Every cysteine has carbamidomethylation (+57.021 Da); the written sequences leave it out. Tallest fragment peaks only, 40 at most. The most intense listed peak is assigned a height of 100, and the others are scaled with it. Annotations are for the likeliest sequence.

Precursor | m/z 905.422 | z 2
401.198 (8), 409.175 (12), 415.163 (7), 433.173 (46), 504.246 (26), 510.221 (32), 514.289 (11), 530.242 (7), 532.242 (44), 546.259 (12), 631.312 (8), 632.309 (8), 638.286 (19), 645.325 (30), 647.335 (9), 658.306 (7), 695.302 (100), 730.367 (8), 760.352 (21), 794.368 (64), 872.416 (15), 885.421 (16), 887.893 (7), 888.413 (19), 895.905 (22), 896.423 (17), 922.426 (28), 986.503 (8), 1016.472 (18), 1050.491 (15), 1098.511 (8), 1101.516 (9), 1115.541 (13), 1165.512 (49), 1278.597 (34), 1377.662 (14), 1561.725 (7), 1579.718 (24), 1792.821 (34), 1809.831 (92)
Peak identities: 409.175 is y3+ +DM[+15.9949]K; 510.221 is y4+ +T; 638.286 is y5+ +Q; 695.302 is y6+ +G; 794.368 is y7+ +V; 922.426 is y8+ +Q; 1050.491 is y9+ +Q; 1165.512 is y10+ +D; 1278.597 is y11+ +L; 1377.662 is y12+ +V; 1579.718 is y14+ +SD; 433.173 is b4+; 532.242 is b5+ +V; 645.325 is b6+ +L; 760.352 is b7+ +D; 888.413 is b8+ +Q; 1016.472 is b9+ +Q; 1115.541 is b10+ +V; 730.367 is y7-CH4SO+; 1101.516 is y10-CH4SO+; 1561.725 is y14-H2O+; 415.163 is b4-H2O+; 1098.511 is b10-NH3+; 504.246 is a5+; 896.423 is prec-H2O++; 1809.831 is prec+
Best match: MVSDVLDQQVGQTDM[+15.9949]K
Confidence: high, 99%
Mods: oxidation on M15
Chemical formula: C73H124N20O29S2
Calculated mass: 1808.8285 Da
Explained intensity: 82%
Backbone bonds with an ion: 11 of 15
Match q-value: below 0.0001

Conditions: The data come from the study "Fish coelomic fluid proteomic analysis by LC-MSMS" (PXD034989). Digestion of the proteins employed trypsin. MS/MS acquired on timsTOF Pro.